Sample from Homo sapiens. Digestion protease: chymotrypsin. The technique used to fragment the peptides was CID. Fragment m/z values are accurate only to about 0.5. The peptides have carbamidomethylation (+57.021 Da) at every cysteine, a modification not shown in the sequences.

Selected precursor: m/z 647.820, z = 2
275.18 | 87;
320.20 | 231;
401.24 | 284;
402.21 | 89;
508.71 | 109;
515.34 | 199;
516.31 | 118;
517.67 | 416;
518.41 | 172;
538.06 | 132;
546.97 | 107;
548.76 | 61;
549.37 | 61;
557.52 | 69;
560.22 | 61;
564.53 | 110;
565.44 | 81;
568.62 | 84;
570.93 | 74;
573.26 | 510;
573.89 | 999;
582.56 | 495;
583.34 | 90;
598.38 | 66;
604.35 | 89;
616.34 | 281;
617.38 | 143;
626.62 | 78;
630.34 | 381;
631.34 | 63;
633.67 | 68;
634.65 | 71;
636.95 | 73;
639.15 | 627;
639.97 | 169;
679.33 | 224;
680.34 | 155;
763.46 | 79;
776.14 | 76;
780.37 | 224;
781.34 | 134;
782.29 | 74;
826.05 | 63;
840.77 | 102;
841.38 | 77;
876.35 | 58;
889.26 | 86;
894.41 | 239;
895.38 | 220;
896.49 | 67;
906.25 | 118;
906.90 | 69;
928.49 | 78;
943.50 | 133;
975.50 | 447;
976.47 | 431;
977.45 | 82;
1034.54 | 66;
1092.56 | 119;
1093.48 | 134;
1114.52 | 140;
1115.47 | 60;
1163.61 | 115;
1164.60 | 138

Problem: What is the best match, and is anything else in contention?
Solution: TAFPDFTNPTAL (confidence 99%)

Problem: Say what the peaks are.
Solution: y4 = 401.24, y5 = 515.34, y6 = 616.34, y7 = 763.46, y9 = 975.50, b3 = 320.20, b6 = 679.33, b7 = 780.37, b8 = 894.41, b10 = 1092.56, b11 = 1163.61, y6-H2O = 598.38, b8-H2O = 876.35, precursor-H2O^2 = 639.15, y4 M+1 = 402.21, y6 M+1 = 617.38, b7 M+1 = 781.34

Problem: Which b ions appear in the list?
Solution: b3, b6, b7, b8, b10 and b11.

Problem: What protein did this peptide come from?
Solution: Lysosomal alpha-glucosidase (GAA, P10253), residues 485 to 496.

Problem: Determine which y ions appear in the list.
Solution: y4, y5, y6, y7 and y9.